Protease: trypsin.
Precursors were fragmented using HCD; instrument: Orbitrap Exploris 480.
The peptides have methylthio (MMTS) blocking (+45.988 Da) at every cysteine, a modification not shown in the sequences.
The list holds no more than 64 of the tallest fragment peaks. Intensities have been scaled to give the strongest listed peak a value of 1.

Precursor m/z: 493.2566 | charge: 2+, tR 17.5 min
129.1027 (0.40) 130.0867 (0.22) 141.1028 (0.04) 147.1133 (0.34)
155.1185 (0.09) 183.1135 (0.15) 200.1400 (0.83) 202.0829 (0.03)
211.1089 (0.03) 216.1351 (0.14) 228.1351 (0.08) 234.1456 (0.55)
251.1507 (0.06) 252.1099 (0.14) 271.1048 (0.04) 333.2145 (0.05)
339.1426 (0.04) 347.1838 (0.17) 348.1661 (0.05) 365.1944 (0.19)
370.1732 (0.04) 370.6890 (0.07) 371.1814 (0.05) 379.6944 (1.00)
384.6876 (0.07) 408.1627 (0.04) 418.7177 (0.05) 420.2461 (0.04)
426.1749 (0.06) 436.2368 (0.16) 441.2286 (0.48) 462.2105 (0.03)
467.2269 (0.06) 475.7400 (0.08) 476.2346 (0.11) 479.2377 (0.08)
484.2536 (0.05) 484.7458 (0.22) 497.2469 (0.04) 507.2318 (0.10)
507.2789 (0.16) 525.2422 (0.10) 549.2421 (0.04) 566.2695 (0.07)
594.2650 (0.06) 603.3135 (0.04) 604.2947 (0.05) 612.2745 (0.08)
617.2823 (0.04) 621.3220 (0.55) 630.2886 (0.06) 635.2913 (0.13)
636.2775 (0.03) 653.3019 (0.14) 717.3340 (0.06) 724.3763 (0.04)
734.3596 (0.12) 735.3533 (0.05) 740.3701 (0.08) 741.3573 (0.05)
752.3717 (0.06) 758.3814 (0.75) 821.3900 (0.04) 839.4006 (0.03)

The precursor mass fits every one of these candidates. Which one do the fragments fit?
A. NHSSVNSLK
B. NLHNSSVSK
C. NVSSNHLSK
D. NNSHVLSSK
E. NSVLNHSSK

NLHNSSVSK, labeled B.

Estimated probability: 0.99
Fragment annotation: 379.6944 y7++; 200.1400 a2; 758.3814 y7; 234.1456 y2; 621.3220 y6; 129.1027 y1-H2O; 147.1133 y1; 130.0867 y1-NH3; 484.7458 parent-NH3++; 365.1944 b3; 347.1838 b3-H2O; 436.2368 y8++; 507.2789 y5; 216.1351 y2-H2O; 252.1099 int HN; 653.3019 b6; 635.2913 b6-H2O; 734.3596 b7-H2O; 228.1351 b2; 479.2377 b4; 740.3701 y7-H2O; 370.6890 y7-H2O++; 566.2695 b5; 752.3717 b7; 251.1507 int LH; 426.1749 int HNSS; 484.2536 parent-H2O++; 333.2145 y3; 371.1814 y7-NH3++; 348.1661 b3-NH3; 604.2947 y6-NH3; 741.3573 y7-NH3; 420.2461 y4; 821.3900 b8-H2O; 549.2421 b5-NH3; 339.1426 int HNS; 724.3763 a7; 603.3135 y6-H2O; 636.2775 b6-NH3; 839.4006 b8; 202.0829 int NS; 211.1089 b2-NH3; 462.2105 b4-NH3